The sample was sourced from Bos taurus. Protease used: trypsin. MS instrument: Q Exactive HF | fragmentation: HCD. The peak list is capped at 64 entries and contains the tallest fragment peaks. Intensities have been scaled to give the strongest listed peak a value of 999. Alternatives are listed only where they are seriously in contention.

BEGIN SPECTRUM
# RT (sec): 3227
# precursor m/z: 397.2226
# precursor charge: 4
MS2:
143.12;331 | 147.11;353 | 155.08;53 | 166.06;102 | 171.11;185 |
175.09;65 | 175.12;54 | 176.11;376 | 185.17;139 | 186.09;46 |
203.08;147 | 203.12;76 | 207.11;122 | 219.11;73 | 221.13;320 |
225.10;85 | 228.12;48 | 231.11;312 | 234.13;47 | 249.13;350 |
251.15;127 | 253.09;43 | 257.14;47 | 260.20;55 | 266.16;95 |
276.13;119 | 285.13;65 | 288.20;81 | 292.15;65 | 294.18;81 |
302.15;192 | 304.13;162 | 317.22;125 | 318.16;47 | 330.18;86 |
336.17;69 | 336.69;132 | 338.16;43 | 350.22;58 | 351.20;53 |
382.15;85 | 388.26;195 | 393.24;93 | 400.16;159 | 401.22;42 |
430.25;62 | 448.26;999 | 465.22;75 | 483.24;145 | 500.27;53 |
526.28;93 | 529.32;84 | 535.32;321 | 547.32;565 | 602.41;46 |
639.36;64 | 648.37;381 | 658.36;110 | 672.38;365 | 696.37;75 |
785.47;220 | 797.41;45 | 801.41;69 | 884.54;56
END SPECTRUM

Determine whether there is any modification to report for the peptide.
No modification to report.

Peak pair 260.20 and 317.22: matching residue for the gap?
The peaks are 57.02 apart, matching glycine (G) with residue mass 57.02.

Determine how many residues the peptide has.
14 residues long.

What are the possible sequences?
KHSFMAVIHFAGLK [0.99]

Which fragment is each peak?
147.11 -> y_1+, 260.20 -> y_2+, 317.22 -> y_3+, 388.26 -> y_4+, 535.32 -> y_5+, 672.38 -> y_6+, 336.69 -> y_6++, 785.47 -> y_7+, 393.24 -> y_7++, 884.54 -> y_8+, 266.16 -> b_2+, 500.27 -> b_4+, 801.41 -> b_7+, 526.28 -> b_9++, 249.13 -> b_2-NH3+, 336.17 -> b_3-NH3+, 483.24 -> b_4-NH3+, 276.13 -> internal-FAG, 302.15 -> internal-MAV, 350.22 -> internal-VIH

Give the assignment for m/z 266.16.
m/z 266.16 is b_2+: the first 2 residues (KH), charge 1+.

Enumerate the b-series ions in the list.
b2, b4, b7 and b9.